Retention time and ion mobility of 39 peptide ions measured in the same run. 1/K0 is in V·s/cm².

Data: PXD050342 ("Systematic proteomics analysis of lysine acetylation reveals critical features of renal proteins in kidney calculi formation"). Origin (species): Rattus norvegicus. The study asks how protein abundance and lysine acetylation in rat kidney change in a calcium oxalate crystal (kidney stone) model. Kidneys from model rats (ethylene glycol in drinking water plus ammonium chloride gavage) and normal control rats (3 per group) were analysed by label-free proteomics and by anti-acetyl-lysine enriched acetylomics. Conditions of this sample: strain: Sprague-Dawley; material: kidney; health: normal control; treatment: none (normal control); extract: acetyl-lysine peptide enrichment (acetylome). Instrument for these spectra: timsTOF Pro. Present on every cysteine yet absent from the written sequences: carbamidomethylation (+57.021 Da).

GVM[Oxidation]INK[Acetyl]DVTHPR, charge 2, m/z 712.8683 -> 1/K0 1.033, RT 17.5 min
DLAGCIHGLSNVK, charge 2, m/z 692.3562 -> 1/K0 1.016, RT 30.2 min
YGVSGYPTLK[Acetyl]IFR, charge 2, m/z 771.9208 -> 1/K0 1.060, RT 50.4 min
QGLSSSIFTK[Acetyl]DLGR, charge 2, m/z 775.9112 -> 1/K0 1.041, RT 43.7 min
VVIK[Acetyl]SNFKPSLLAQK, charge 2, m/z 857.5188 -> 1/K0 1.166, RT 35.8 min
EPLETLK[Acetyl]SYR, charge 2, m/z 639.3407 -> 1/K0 0.969, RT 32.4 min
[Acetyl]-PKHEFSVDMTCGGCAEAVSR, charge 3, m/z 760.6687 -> 1/K0 0.929, RT 26.5 min
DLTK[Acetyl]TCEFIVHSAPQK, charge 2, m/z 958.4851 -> 1/K0 1.230, RT 35.0 min
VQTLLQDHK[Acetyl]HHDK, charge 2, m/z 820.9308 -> 1/K0 1.117, RT 8.9 min
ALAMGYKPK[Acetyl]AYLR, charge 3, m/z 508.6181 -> 1/K0 0.787, RT 30.8 min
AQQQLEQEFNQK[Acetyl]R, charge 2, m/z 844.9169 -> 1/K0 1.068, RT 22.8 min
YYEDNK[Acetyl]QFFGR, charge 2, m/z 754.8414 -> 1/K0 1.035, RT 31.4 min
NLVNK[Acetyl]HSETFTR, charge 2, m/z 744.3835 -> 1/K0 1.052, RT 17.6 min
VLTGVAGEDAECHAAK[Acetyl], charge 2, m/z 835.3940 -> 1/K0 1.064, RT 20.5 min
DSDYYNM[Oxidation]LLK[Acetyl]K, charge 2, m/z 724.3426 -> 1/K0 1.011, RT 34.2 min
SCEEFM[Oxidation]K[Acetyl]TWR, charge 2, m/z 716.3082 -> 1/K0 0.979, RT 27.2 min
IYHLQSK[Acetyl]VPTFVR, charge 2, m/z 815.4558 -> 1/K0 1.113, RT 37.4 min
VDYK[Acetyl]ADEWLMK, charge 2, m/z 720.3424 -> 1/K0 1.004, RT 42.4 min
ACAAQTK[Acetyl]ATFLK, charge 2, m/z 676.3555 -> 1/K0 0.994, RT 27.8 min
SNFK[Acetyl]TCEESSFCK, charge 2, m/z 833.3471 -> 1/K0 1.063, RT 22.8 min
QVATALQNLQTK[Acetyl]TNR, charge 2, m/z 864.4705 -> 1/K0 1.125, RT 30.3 min
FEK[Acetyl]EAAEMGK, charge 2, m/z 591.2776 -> 1/K0 0.915, RT 17.1 min
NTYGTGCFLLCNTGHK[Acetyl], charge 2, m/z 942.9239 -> 1/K0 1.146, RT 37.5 min
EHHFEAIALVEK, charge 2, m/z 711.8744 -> 1/K0 0.994, RT 25.8 min
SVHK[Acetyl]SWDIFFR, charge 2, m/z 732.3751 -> 1/K0 1.010, RT 47.0 min
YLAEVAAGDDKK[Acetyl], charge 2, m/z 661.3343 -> 1/K0 0.981, RT 20.0 min
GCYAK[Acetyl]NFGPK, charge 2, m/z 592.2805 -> 1/K0 0.908, RT 19.4 min
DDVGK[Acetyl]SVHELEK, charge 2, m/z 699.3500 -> 1/K0 1.050, RT 18.0 min
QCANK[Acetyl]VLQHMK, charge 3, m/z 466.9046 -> 1/K0 0.770, RT 16.0 min
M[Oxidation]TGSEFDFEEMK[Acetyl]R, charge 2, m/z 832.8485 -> 1/K0 1.060, RT 37.7 min
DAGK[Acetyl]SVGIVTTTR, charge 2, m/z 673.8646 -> 1/K0 0.998, RT 24.3 min
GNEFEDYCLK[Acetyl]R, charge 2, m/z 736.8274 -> 1/K0 1.015, RT 30.2 min
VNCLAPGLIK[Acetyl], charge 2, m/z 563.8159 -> 1/K0 0.911, RT 44.5 min
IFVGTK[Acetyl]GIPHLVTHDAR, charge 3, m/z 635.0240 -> 1/K0 0.954, RT 34.0 min
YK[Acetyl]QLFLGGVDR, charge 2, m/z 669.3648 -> 1/K0 0.967, RT 38.9 min
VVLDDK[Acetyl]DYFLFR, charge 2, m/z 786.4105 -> 1/K0 1.082, RT 52.0 min
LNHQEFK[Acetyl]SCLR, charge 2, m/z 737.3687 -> 1/K0 1.020, RT 18.2 min
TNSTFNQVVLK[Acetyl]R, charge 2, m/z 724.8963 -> 1/K0 1.011, RT 30.6 min
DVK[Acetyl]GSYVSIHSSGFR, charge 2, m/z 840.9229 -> 1/K0 1.154, RT 28.1 min